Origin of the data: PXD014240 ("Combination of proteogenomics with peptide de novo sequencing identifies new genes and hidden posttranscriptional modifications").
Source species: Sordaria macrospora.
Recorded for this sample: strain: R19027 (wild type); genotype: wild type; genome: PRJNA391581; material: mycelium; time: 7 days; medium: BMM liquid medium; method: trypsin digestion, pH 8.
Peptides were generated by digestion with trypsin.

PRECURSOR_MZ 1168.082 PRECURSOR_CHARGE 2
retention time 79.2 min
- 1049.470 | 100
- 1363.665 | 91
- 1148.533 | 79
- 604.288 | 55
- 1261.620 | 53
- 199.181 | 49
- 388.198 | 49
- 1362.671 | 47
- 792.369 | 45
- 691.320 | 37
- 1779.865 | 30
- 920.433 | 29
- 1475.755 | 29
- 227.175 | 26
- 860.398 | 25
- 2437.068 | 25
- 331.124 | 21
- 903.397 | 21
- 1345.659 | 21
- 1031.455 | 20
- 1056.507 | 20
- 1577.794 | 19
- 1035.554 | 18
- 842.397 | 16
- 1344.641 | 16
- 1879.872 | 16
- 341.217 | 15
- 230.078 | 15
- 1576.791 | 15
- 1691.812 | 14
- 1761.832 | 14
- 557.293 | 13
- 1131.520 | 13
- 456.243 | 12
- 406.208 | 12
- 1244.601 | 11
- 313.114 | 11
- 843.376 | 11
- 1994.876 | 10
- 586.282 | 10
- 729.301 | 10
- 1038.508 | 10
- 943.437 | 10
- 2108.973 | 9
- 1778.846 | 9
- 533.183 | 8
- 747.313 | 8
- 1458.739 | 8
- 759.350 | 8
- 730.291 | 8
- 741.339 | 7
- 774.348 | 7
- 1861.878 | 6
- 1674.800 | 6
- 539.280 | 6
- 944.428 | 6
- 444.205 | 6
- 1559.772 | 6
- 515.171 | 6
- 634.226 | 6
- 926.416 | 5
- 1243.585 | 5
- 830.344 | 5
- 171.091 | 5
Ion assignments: no ion series assigned
Proposed sequence: not identified
Observed mass: 2334.149 Da